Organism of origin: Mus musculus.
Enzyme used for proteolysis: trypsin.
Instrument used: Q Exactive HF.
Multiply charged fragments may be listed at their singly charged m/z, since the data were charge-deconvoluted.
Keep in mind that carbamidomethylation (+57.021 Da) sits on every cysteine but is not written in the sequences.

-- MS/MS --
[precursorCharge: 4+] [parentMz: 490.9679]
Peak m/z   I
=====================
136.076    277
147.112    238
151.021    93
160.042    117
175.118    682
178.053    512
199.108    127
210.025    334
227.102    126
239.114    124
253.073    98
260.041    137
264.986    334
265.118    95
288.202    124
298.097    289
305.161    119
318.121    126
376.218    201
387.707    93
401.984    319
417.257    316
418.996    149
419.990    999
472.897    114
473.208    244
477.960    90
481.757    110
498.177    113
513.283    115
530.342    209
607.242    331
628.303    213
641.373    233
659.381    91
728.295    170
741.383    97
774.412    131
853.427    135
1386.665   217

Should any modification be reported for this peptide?
No, none to report.

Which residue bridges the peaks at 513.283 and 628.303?
The step is 115.020; aspartate (D) has residue mass 115.027 and matches it.

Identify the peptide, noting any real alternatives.
CHAEHTPEEEIDHTGAK - secure

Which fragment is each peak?
y1 = 147.11, b2 = 298.10, b5²⁺ = 318.12, y4 = 376.22, b4 = 498.18, y5 = 513.28, y6 = 628.30, y7 = 741.38